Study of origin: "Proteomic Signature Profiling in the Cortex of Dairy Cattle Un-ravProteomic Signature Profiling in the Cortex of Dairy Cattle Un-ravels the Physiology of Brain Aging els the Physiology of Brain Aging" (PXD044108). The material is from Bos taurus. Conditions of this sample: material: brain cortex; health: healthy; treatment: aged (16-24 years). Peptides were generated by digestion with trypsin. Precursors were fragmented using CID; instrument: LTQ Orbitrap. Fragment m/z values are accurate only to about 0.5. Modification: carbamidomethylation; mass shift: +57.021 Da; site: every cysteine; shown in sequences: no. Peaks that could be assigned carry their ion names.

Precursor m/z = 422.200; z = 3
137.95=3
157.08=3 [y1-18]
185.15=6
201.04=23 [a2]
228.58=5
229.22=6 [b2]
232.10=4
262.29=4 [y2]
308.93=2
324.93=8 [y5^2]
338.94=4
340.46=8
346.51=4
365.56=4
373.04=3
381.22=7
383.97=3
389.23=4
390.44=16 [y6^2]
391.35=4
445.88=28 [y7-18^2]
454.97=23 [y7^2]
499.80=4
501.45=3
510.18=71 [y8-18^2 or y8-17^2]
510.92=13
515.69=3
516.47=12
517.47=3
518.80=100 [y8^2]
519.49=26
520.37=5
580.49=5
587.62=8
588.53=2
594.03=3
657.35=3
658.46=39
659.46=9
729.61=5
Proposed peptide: DLQEMKEESR
Confidence in the match: confident
PTMs: none
Chemical formula: C50H85N15O21S
Share of listed intensity explained: 58%
Backbone bonds with an ion: 5 of 9
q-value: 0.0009
Protein match: Solute carrier family 2, facilitated glucose transporter member 1 (SLC2A1, P27674)
Species: Bos taurus
Order taken from the database: D1-L2, K6-E8, S9-R10